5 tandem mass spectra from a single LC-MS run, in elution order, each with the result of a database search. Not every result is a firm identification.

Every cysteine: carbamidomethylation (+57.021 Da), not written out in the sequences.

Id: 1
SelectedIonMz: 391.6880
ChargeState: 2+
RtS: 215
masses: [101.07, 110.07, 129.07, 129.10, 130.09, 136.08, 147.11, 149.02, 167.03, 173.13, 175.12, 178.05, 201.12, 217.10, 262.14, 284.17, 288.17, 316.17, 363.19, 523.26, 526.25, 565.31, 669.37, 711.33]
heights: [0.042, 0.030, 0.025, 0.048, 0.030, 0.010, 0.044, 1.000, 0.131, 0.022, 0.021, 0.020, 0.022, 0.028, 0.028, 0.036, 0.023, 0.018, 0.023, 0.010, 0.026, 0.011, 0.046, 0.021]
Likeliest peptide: AGQYTDK
Assignment confidence: probable
Monoisotopic mass: 781.3606 Da | Mass error: +1.0 ppm | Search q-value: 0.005
Peak assignments: 147.11 = y1 +K | 262.14 = y2 +D | 363.19 = y3 +T | 526.25 = y4 +Y | 711.33 = y6 +GQ | 129.07 = b2 +AG | 129.10 = y1-H2O | 130.09 = y1-NH3 | 101.07 = a2 | 136.08 = immonium Y

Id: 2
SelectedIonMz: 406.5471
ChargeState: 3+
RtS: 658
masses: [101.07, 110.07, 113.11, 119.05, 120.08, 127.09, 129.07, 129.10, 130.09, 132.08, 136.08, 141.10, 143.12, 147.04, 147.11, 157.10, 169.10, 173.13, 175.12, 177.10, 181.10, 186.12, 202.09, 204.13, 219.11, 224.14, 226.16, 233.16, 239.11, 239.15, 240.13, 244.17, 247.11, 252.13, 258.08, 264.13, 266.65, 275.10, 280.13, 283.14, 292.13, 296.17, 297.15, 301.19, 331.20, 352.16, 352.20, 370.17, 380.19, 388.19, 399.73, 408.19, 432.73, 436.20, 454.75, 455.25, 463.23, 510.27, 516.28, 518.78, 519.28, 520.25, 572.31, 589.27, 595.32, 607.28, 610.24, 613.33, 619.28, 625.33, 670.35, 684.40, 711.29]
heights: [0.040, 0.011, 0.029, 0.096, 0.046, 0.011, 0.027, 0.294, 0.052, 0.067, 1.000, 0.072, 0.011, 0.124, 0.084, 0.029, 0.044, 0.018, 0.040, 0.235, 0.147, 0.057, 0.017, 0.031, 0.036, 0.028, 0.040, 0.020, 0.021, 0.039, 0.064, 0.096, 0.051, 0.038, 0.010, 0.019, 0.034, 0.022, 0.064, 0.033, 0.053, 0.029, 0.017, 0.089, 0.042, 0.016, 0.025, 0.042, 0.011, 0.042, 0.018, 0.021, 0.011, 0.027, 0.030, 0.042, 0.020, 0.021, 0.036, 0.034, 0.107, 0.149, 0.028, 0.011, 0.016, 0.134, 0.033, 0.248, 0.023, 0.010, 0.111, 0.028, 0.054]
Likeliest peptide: no peptide assigned

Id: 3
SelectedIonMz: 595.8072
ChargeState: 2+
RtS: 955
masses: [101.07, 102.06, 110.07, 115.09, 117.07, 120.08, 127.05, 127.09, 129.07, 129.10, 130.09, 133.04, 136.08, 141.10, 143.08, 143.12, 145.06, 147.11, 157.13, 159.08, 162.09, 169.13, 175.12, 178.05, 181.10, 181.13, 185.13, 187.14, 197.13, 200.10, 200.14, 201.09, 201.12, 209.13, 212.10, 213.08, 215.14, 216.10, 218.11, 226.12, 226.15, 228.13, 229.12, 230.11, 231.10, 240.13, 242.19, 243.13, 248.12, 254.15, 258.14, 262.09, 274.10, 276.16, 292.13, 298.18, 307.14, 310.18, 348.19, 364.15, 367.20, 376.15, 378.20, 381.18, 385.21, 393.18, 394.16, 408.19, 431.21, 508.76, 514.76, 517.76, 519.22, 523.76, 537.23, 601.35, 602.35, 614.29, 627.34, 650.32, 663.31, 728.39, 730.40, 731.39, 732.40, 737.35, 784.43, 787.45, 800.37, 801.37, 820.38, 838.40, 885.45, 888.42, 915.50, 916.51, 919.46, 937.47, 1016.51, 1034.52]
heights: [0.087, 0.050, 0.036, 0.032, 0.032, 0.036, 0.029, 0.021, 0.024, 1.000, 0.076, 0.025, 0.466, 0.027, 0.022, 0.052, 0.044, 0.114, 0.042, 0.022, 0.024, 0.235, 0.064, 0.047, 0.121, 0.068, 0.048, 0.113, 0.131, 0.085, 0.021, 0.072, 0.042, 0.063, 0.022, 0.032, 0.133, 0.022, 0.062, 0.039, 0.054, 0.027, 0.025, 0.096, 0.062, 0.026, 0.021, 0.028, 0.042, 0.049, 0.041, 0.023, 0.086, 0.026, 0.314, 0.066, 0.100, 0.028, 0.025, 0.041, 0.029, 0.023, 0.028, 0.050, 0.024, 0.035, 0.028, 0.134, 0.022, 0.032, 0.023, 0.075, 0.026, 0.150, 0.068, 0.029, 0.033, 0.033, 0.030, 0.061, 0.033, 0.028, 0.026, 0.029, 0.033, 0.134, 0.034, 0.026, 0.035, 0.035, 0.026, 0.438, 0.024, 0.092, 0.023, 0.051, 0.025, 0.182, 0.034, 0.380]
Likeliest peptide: unassigned

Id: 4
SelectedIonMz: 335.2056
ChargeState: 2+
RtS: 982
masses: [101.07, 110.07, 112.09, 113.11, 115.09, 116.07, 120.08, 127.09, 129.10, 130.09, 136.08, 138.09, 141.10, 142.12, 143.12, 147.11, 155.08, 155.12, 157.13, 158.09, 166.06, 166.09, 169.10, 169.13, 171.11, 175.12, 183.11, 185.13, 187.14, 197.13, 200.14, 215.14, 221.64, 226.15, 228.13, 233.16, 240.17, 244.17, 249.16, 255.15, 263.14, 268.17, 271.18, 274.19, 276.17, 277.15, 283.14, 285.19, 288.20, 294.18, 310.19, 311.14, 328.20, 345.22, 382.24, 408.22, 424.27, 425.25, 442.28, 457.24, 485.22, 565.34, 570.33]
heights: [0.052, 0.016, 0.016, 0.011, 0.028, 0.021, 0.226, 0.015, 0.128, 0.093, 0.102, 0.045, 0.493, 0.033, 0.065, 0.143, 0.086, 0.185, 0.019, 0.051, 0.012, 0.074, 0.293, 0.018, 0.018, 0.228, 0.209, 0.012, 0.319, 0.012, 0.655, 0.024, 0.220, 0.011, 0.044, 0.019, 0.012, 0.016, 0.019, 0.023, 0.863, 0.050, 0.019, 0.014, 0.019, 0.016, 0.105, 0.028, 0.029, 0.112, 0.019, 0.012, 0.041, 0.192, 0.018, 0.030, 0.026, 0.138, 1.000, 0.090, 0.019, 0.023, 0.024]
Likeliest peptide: GLGPGLR
Assignment confidence: possible
Peak assignments: 175.12 = y1 +R | 288.20 = y2 +L | 345.22 = y3 +G | 442.28 = y4 +P | 221.64 = y4²⁺ | 171.11 = b2 +GL | 228.13 = b3 +G | 158.09 = y1-NH3 | 271.18 = y2-NH3 | 328.20 = y3-NH3 | 424.27 = y4-H2O | 425.25 = y4-NH3 | 143.12 = a2 | 200.14 = a3 | 268.17 = LGP internal | 112.09 = immonium R-NH3

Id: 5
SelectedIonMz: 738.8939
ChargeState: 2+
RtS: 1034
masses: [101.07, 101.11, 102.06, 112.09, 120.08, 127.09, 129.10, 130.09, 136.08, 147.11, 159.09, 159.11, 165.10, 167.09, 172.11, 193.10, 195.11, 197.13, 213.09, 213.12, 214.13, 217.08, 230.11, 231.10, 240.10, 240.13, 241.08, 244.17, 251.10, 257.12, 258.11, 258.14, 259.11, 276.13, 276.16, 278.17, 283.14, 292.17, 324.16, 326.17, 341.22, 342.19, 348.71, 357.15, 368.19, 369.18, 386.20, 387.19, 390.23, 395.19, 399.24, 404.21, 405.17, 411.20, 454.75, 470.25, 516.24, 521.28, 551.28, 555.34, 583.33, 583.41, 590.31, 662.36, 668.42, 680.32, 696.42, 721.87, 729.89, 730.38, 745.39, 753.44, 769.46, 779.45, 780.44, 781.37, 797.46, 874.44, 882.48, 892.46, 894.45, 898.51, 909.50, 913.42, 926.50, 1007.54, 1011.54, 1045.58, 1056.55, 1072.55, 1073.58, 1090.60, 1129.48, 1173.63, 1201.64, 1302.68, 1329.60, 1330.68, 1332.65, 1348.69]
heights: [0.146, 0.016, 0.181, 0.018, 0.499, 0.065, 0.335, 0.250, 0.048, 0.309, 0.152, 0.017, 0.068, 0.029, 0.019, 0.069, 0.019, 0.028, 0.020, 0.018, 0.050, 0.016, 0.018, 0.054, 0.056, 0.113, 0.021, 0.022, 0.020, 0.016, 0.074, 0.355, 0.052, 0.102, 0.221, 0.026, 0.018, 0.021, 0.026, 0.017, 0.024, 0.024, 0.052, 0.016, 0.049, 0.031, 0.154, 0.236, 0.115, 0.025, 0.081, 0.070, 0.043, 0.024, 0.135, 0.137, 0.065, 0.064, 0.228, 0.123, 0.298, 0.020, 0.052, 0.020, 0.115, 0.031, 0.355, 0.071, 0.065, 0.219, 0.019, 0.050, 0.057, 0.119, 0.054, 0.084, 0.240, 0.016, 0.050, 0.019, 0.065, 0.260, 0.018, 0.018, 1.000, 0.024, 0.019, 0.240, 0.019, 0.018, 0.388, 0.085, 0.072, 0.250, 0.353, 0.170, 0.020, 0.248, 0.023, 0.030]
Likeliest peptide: KIDQEGRVFQEK
Assignment confidence: unlikely
Peak assignments: 147.11 = y1 +K | 276.16 = y2 +E | 404.21 = y3 +Q | 551.28 = y4 +F | 1348.69 = y11 | 926.50 = b8 | 1073.58 = b9 +F | 1201.64 = b10 +Q | 1330.68 = b11 +E | 129.10 = y1-H2O | 130.09 = y1-NH3 | 258.14 = y2-H2O | 386.20 = y3-H2O | 387.19 = y3-NH3 | 454.75 = b8-H2O²⁺ | 1056.55 = b9-NH3 | 101.11 = a1 | 898.51 = a8 | 1045.58 = a9 | 1173.63 = a10 | 1302.68 = a11 | 729.89 = parent-H2O²⁺ | 730.38 = parent-NH3²⁺ | 214.13 = GR internal | 230.11 = QE-CO internal | 240.10 = QE-H2O internal | 258.11 = QE internal | 276.13 = FQ internal | 101.07 = immonium Q | 102.06 = immonium E | 112.09 = immonium R-NH3 | 120.08 = immonium F

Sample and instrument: The study looks for circulating Toxoplasma gondii antigens in the serum of mice with acute infection with the virulent RH strain. Serum taken 60 h after challenge was immunoprecipitated with anti-excretory-secretory antigen serum and the pulled-down proteins were identified by LC-MS/MS. The single run holds this one pull-down. Serum collected 60 h post-infection was depleted of antibodies with Protein G agarose, immunoprecipitated with anti-ESA mouse serum on Protein G beads, separated by 10% SDS-PAGE, and analysed by LC-MS/MS on a Q Exactive HF. Sample conditions: organism: Mus musculus infected with Toxoplasma gondii; material: serum; treatment: infection with T. gondii RH tachyzoites; time: 60 h post-infection; extract: immunoprecipitation with anti-ESA mouse serum, SDS-PAGE. The digesting enzyme was trypsin. Which instrument? Q Exactive HF.